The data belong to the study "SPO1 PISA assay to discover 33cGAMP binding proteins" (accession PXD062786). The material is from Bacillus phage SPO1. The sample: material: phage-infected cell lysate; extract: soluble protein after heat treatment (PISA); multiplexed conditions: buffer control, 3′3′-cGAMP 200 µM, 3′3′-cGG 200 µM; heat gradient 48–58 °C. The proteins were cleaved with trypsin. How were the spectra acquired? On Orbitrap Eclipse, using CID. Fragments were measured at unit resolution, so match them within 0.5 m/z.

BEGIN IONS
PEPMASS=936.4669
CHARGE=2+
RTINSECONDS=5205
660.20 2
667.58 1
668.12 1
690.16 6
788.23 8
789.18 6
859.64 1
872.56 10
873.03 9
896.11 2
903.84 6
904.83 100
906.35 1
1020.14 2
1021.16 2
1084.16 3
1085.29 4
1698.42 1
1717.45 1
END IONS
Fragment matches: 660.20 [y6], 788.23 [y7], 1084.16 [b7]
Potential peptides:
1) (tmtpro)-M(ox)M(ox)EAAVDQPAAFVR [low, 60%]
2) another sequence or form [low, 40%]
Measured neutral mass: 1870.919 Da